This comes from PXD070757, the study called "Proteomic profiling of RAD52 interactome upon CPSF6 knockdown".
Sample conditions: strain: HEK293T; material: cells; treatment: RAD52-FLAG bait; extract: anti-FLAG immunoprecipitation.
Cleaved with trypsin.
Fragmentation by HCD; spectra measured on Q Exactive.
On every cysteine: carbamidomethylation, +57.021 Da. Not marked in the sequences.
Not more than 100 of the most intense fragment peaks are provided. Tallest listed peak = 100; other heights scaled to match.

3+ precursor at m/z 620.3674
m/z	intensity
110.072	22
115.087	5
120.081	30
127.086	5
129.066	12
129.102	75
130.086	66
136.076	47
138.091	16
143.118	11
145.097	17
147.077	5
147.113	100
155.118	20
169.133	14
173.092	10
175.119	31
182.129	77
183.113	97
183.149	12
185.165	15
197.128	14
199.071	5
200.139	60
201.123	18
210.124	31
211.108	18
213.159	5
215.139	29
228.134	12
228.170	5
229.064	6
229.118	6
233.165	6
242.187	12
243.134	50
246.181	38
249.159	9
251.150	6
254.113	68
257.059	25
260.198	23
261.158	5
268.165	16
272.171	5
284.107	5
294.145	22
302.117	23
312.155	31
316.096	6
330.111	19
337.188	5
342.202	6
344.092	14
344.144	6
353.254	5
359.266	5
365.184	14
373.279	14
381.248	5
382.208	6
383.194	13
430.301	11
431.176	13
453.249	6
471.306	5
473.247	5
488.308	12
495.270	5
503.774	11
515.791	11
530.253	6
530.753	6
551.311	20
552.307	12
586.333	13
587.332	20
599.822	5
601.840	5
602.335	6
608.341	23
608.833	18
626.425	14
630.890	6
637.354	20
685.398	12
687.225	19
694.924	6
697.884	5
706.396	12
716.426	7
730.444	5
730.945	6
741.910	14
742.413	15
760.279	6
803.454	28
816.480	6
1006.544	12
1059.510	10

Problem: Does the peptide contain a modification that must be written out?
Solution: No modifications to list.

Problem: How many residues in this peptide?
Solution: A total of 17 residues.

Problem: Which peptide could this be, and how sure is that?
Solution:
- QVTAAQLHLRDPVAIVK [confident]

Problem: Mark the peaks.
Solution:
mz,ion
147.113,y1
246.181,y2
359.266,y3
430.301,y4
626.425,y6
630.890,y11++
694.924,y12++
730.444,y13++
816.480,y15++
228.134,b2
129.102,y1-H2O
130.086,y1-NH3
228.170,y2-H2O
210.124,b2-H2O
211.108,b2-NH3
312.155,b3-NH3
382.208,b4-H2O
383.194,b4-NH3
453.249,b5-H2O
551.311,b10-NH3++
608.341,b11-H2O++
608.833,b11-NH3++
706.396,b13-H2O++
741.910,b14-H2O++
742.413,b14-NH3++
200.139,a2
268.165,internal-PVA
381.248,internal-PVAI
110.072,H immonium
730.945,y13++ M+1

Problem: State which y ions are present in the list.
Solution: y1, y2, y3, y4, y6, y11, y12, y13 and y15.

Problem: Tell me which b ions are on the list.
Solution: b2.

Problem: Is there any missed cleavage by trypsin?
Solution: Yes, 1: after R10.